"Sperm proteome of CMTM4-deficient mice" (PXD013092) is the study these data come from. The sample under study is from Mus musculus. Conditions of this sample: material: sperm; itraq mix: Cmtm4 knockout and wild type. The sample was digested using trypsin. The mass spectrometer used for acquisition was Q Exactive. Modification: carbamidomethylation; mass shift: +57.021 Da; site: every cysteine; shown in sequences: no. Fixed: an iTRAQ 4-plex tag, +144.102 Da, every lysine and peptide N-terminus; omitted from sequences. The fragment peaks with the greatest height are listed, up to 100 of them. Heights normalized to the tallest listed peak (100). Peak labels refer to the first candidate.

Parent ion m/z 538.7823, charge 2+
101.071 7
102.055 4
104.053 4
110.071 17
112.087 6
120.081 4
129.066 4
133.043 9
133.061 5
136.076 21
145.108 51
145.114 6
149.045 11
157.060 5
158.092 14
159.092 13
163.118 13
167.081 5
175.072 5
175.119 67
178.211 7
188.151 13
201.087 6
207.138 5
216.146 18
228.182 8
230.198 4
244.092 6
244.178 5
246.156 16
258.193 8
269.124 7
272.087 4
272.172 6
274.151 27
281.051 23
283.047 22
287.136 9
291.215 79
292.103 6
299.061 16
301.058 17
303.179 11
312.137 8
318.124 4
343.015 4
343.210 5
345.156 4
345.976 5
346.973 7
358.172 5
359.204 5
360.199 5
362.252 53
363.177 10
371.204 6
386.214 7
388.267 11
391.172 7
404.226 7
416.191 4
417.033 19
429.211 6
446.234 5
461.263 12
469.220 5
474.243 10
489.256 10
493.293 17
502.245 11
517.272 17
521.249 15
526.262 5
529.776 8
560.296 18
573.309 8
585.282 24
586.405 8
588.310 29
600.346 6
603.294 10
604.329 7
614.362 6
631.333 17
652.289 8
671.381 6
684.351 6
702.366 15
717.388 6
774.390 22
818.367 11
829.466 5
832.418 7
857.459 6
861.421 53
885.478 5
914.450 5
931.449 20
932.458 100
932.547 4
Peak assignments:
175.119,y1
861.421,y8
145.108,whole tag
588.310,y6
774.390,y7
216.146,b1
560.296,b4
517.272,y5
631.333,b5
702.366,b6
158.092,y1-NH3
159.092,immonium W
188.151,a1
461.263,a3
303.179,b2
489.256,b3
287.136,y2-NH3
529.776,parent-H2O 2+
684.351,b6-H2O
429.211,y4-NH3
112.087,immonium R-NH3
446.234,y4
358.172,y3-NH3
345.156,int. SWA
416.191,int. SWAA
102.055,immonium E
Top candidate: ASWAAAAER (high, 99%)
Mods: only the fixed ones
Molecular formula: C44[13C]3H73N14[15N]O14
Theoretical neutral mass: 1075.5532 Da
Matched intensity: 34%
Source protein: Junction-mediating and -regulatory protein (Jmy, Q9QXM1)